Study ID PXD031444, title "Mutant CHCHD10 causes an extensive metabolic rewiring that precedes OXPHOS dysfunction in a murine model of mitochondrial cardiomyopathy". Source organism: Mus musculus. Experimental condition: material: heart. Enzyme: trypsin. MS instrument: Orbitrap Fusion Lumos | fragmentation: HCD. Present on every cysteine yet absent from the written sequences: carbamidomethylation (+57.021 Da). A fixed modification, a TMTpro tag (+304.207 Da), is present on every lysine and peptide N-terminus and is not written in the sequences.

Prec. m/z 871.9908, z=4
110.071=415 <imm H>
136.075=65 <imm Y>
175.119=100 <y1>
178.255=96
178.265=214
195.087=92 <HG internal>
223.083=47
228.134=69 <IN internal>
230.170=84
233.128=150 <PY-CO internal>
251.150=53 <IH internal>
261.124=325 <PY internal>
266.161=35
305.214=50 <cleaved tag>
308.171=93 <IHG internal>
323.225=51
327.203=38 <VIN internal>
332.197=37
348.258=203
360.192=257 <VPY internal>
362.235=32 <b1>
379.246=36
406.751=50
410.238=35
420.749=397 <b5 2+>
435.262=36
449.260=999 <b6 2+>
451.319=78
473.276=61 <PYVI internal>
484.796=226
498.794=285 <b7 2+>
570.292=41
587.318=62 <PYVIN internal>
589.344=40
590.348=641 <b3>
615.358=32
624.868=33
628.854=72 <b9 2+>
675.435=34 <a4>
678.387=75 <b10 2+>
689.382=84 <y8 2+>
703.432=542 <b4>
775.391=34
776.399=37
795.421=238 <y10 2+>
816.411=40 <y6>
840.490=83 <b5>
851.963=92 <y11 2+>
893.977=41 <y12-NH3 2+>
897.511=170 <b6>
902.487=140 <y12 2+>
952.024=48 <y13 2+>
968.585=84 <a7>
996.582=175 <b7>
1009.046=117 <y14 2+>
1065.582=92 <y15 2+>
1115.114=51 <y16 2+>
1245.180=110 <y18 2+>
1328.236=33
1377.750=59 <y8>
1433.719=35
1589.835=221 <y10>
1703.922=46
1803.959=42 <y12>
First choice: GIDIHGVPYVINVTLPDEKQNYVHR
Confidence in the match: 99%
Mods: only the fixed ones
Molecular formula: C146[13C]14H252N38[15N]4O44
Precursor mass error: +6.2 ppm
Share of listed intensity explained: 81%
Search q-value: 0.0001
Species: Mus musculus
Order taken from the database: I2-D3, P8-Y9, P16-D17, E18-K19, Q20-H24